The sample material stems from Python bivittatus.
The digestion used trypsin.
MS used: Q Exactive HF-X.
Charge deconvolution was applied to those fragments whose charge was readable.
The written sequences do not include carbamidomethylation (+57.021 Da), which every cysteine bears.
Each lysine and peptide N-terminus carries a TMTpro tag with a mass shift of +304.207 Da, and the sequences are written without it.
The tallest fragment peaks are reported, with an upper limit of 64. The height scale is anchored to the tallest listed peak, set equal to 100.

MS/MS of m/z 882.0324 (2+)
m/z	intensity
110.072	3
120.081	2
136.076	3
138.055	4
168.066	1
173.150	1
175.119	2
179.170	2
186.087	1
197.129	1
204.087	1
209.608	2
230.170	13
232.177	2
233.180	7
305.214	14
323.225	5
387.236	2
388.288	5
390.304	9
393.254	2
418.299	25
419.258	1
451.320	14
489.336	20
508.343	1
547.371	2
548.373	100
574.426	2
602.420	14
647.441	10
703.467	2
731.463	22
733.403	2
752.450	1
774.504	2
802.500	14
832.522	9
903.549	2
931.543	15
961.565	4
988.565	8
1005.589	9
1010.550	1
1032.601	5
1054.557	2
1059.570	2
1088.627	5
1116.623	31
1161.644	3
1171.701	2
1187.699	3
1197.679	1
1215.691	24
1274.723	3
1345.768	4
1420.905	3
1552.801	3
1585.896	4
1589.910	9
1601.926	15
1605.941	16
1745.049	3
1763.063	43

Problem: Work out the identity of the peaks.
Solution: 451.320 y(1) | 548.373 y(2) | 647.441 y(3) | 832.522 y(5) | 961.565 y(6) | 1032.601 y(7) | 1161.644 y(8) | 1274.723 y(9) | 1345.768 y(10) | 418.299 b(1) | 489.336 b(2) | 602.420 b(3) | 731.463 b(4) | 802.500 b(5) | 931.543 b(6) | 988.565 b(7) | 1116.623 b(8) | 1215.691 b(9) | 1197.679 b(9)-H2O | 390.304 a(1) | 574.426 a(3) | 703.467 a(4) | 774.504 a(5) | 903.549 a(6) | 1088.627 a(8) | 1187.699 a(9) | 1763.063 parent | 186.087 GQ internal | 197.129 VP internal | 305.214 whole tag

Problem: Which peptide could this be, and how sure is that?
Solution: LALEAEGQVPK (99%)

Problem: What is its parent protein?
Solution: Periaxin (PRX, A0A9F2R1V2), residues 884 to 894.

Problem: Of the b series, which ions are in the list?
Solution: b1, b2, b3, b4, b5, b6, b7, b8 and b9.

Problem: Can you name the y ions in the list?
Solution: y1, y2, y3, y5, y6, y7, y8, y9 and y10.